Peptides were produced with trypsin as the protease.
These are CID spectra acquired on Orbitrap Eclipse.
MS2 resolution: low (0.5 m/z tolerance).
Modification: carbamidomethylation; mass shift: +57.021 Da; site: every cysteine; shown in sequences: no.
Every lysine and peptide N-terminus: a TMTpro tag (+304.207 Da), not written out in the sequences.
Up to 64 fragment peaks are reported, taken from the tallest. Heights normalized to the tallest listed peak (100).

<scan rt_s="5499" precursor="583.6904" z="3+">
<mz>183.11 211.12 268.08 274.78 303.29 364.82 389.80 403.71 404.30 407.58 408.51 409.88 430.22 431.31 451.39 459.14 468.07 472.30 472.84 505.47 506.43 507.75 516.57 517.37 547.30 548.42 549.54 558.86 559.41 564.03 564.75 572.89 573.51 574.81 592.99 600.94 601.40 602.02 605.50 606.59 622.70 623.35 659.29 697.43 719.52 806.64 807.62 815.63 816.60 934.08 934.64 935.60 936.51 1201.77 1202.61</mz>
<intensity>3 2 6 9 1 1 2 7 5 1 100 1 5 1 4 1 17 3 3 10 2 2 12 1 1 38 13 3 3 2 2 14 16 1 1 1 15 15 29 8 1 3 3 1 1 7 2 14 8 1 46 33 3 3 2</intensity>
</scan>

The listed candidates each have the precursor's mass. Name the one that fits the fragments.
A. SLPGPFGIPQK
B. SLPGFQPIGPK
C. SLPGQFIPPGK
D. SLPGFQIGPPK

The answer is SLPGFQPIGPK, option B. The matched b and y ions number 6 for A, 16 for B, 11 for C and 14 for D.

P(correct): 99%
Peak assignments: 408.51 = y5^2+; 934.64 = b6; 548.42 = y2; 935.60 = b6 iso1; 605.50 = y3; 468.07 = b6^2+; 601.40 = b9^2+; 815.63 = y5; 572.89 = b8^2+; 549.54 = y2 iso1; 516.57 = b7^2+; 505.47 = b2; 274.78 = y2^2+; 606.59 = y3 iso1; 816.60 = y5 iso1; 403.71 = b5^2+; 806.64 = b5; 451.39 = y1; 472.30 = y6^2+; 1201.77 = b9; 564.03 = b8-H2O^2+; 807.62 = b5 iso1; 1202.61 = b9 iso1; 506.43 = b2 iso1